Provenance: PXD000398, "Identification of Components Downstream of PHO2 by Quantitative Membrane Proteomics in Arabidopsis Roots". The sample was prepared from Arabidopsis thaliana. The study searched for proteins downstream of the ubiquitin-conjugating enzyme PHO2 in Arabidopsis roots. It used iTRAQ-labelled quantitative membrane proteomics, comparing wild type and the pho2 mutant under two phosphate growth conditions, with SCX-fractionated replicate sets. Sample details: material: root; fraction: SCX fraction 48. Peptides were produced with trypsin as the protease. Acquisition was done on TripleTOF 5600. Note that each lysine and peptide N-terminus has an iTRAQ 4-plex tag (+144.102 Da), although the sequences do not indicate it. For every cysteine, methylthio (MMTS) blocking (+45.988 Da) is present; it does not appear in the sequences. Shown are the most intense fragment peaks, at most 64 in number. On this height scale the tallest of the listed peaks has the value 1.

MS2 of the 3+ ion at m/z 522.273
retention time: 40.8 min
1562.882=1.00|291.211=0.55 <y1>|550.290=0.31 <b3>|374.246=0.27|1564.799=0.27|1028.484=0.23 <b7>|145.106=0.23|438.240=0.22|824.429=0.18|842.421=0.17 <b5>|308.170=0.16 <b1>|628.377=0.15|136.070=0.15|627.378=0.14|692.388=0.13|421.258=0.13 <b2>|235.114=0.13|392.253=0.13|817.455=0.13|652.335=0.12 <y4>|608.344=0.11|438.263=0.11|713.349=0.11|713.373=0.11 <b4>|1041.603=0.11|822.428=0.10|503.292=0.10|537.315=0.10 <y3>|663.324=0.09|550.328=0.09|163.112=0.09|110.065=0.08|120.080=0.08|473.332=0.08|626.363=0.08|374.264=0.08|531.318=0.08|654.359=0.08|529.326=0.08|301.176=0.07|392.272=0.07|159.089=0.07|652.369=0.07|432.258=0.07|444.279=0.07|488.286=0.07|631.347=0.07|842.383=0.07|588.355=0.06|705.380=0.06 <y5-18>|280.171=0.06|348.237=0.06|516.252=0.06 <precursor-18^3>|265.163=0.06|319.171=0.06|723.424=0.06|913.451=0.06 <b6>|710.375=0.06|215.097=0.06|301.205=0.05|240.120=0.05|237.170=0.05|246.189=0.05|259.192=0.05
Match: YLEYEADVM[+15.9949]K (very likely, 90%)
Elemental formula: C65[13C]6H109N13[15N]2O22S
Backbone bonds with an ion: 8 of 9
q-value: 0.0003
Neutral mass: 1563.797 Da